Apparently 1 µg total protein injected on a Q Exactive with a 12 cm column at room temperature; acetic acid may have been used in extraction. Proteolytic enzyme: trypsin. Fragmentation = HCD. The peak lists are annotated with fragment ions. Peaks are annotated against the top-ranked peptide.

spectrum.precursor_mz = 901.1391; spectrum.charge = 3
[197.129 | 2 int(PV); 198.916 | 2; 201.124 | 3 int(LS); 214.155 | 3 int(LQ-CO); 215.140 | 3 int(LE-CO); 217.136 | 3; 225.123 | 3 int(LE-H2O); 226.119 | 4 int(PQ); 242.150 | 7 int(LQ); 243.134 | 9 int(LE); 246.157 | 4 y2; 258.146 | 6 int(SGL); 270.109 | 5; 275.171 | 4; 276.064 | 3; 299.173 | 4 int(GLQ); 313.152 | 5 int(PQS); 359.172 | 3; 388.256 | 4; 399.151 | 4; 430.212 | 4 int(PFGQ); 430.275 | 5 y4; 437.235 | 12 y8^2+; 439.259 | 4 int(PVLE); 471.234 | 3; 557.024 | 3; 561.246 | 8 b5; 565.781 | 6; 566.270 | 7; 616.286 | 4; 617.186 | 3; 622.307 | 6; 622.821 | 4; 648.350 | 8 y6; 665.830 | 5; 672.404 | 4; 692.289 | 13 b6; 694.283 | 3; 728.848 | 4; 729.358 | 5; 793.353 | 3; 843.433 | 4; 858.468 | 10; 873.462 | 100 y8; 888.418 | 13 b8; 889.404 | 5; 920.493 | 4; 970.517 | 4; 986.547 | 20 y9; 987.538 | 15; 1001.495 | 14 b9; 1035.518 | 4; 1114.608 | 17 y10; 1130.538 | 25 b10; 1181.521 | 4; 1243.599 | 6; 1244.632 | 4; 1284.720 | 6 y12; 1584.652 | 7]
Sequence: MPFGQMPVLELSSGLQIPQSMAIAR (0.99)
Elemental formula: C119H197N31O34S3 | Monoisotopic mass: 2700.3801 Da | Bond coverage: 12 of 24 | Order not shown by the fragments: M1-Q5, P7-V8, L11-S13, G14-L15, P18-Q19, S20-M21, A22-I23, A24-R25